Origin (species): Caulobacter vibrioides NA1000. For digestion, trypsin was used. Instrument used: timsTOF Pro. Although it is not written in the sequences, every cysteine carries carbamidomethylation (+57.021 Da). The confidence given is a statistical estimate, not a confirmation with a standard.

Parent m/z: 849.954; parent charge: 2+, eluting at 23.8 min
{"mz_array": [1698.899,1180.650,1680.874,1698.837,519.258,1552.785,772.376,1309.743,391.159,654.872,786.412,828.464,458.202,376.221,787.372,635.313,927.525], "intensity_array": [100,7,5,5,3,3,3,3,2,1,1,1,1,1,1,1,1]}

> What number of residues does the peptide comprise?
15 residues.

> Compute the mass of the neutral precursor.
First m/z − 1.00728, then × 2: 1697.893 Da.

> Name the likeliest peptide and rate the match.
AFGDKPVLVHCVTQK (very high, 99%)

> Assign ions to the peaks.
{"prec": 1698.899, "y10": 1180.650, "b5": 519.258, "b14": 1552.785, "y6": 772.376, "b4": 391.159, "y11^2+": 654.872, "b8": 828.464, "y3": 376.221, "y5": 635.313, "b9": 927.525}

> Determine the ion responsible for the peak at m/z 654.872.
That's y11^2+ at m/z 654.872, in other words the last 11 residues (KPVLVHCVTQK), charge 2+.

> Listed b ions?
b4, b5, b8, b9 and b14.

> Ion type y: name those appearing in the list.
y3, y5, y6, y10 and y11.

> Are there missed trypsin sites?
It has none.